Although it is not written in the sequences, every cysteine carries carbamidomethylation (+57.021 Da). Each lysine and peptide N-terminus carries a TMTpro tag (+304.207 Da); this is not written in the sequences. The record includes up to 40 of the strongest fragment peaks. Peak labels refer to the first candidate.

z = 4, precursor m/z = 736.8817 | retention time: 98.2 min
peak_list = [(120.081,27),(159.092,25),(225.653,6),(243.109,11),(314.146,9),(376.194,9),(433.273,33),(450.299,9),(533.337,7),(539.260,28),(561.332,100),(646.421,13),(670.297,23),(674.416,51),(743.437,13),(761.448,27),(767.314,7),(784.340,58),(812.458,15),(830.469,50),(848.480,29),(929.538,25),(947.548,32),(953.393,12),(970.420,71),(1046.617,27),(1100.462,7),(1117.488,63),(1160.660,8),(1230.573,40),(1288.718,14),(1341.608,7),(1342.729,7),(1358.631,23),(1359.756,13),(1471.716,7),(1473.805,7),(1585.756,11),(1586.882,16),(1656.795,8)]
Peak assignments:
| m/z | ion |
|---|---|
| 376.194 | y3 |
| 539.260 | y4 |
| 670.297 | y5 |
| 784.340 | y6 |
| 970.420 | y7 |
| 1117.488 | y8 |
| 1230.573 | y9 |
| 1358.631 | y10 |
| 1471.716 | y11 |
| 1585.756 | y12 |
| 1656.795 | y13 |
| 433.273 | b1 |
| 561.332 | b2 |
| 674.416 | b3 |
| 761.448 | b4 |
| 848.480 | b5 |
| 947.548 | b6 |
| 1046.617 | b7 |
| 1160.660 | b8 |
| 1288.718 | b9 |
| 1359.756 | b10 |
| 1473.805 | b11 |
| 1586.882 | b12 |
| 767.314 | y6-NH3 |
| 953.393 | y7-NH3 |
| 1100.462 | y8-NH3 |
| 1341.608 | y10-NH3 |
| 743.437 | b4-H2O |
| 830.469 | b5-H2O |
| 929.538 | b6-H2O |
| 1342.729 | b10-NH3 |
| 533.337 | a2 |
| 646.421 | a3 |
| 243.109 | int(NQ) |
| 314.146 | int(NQA) |
| 120.081 | Imm-F |
| 159.092 | Imm-W |
Call: QQISSVVNQANLQLFWNMYNSR [99%]
Chemical formula: C124[13C]7H203N35[15N]2O38S; Calculated mass: 2943.4986 Da; Mass error: -0.3 ppm; Backbone bonds with an ion: 19 of 21; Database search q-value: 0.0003; Species: Rattus norvegicus; Neutral mass: 2943.498 Da

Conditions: Source species: Rattus norvegicus. Recorded for this sample: material: hippocampus; time: young adult (8 weeks old at start); tmt mix: ethanol gavage and water gavage rats; fraction: 20. The protease here was trypsin. Acquisition was done on Q Exactive HF.